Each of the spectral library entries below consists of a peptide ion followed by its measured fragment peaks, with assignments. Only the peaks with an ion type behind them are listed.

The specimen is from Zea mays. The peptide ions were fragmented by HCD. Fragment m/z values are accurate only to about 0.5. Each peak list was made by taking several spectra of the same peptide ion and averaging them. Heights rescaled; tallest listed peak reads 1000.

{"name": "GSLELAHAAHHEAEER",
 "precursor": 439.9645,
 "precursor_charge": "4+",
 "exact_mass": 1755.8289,
 "mass": [145.14,157.18,175.21,217.16,304.23,396.33,420.07,433.34,454.40,457.66,489.67,504.36,505.37,525.45,593.76,615.40,629.54,633.39,634.38,685.99,770.46,771.44,907.54,908.53,978.53,979.54,1049.57,1050.55],
 "ab": [158,140,578,139,745,368,236,282,348,170,199,902,256,589,477,202,509,1000,280,327,758,245,420,152,470,154,359,154],
 "assignment": ["b2","y1-H2O","y1","y3 2+","y2","y10 3+","y11 3+","y3","y7 2+","y12 3+","y8 2+","y4","y4 isotope","y9 2+","y10 2+","y5-H2O","y11 2+","y5","y5 isotope","y12 2+","y6","y6 isotope","y7","y7 isotope","y8","y8 isotope","y9","y9 isotope"]}
Chance of being right: 99%

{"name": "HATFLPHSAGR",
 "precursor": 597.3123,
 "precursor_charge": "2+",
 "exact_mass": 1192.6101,
 "mass": [181.16,209.18,457.28,542.41,588.51,624.42,625.37,867.60,884.56,885.56,985.62,1056.61,1057.61],
 "ab": [348,1000,84,63,311,744,186,25,293,99,861,347,148],
 "assignment": ["a2","b2","b4","a5","precursor-H2O 2+","y6","y6 isotope","y8-NH3","y8","y8 isotope","y9","y10","y10 isotope"]}
Chance of being right: 99%

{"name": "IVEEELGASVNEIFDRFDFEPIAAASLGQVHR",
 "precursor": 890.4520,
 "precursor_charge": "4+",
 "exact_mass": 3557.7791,
 "mass": [175.25,185.27,213.26,312.32,342.33,411.37,471.38,505.46,539.43,596.50,597.50,600.46,610.68,709.57,796.61,797.63,867.63,868.63,938.66,939.65,957.55,1009.71,1010.67,1088.85,1122.71,1145.06,1209.92,1219.82,1220.79,1266.95,1316.16,1360.00,1395.51,1424.07,1480.63,1627.82,1628.83],
 "ab": [224,757,495,177,245,189,156,148,186,878,239,248,552,369,904,321,809,309,909,325,343,1000,403,357,219,163,183,796,367,589,125,405,143,528,141,299,190],
 "assignment": ["y1","a2","b2","y2","b3","y3","b4","y10 2+","y4","y5","y5 isotope","b5","y12 2+","y6","y7","y7 isotope","y8","y8 isotope","y9","y9 isotope","y17 2+","y10","y10 isotope","y19 2+","y11","y20 2+","y21 2+","y12","y12 isotope","y22 2+","y23 2+","y24 2+","y25 2+","y26 2+","y27 2+","b15-H2O","b15-H2O isotope"]}
Chance of being right: 99%

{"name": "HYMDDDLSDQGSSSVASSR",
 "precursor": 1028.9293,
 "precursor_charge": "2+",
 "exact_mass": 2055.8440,
 "mass": [175.15,273.10,301.12,414.11,419.23,547.33,662.40,890.29,1020.13,1167.54,1280.61,1395.79,1756.78],
 "ab": [817,580,915,321,1000,398,224,274,988,721,420,317,689],
 "assignment": ["y1","a2","b2","b3-H2O","y9 2+","b4","b5","b7","precursor-H2O 2+","y12","y13","y14","y17"]}
Chance of being right: 99%